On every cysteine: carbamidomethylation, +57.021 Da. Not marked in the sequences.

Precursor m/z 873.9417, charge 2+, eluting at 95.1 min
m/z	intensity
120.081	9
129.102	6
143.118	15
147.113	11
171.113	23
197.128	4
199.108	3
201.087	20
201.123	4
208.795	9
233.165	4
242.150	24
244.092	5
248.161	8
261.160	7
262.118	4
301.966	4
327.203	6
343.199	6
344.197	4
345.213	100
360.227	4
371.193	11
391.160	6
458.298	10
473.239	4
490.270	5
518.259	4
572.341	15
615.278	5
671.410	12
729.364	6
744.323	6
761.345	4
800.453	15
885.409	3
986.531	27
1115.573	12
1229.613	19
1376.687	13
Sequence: GLAEFNEWEVNIPTK, 99%
Formula: C80H119N19O25; Precursor mass error: +3.7 ppm; Intensity explained: 89%; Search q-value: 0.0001; Order taken from the database: G1-L2
Labelled peaks: 147.113 is y1, 248.161 is y2, 345.213 is y3, 458.298 is y4, 572.341 is y5, 671.410 is y6, 800.453 is y7, 986.531 is y8, 1115.573 is y9, 1229.613 is y10, 1376.687 is y11, 171.113 is b2, 242.150 is b3, 371.193 is b4, 518.259 is b5, 761.345 is b7, 129.102 is y1-H2O, 327.203 is y3-H2O, 615.278 is b6-NH3, 744.323 is b7-NH3, 143.118 is a2, 343.199 is a4, 490.270 is a5, 199.108 is internal PT, 201.087 is internal AE, 244.092 is internal NE, 262.118 is internal FN, 391.160 is internal EFN, 120.081 is immonium F

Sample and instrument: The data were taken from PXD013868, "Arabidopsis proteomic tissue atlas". The specimen is from Arabidopsis thaliana. Sample details: strain: Columbia-0; genotype: wild type. Proteolysis was carried out with trypsin. Data were collected with HCD fragmentation on Q Exactive HF.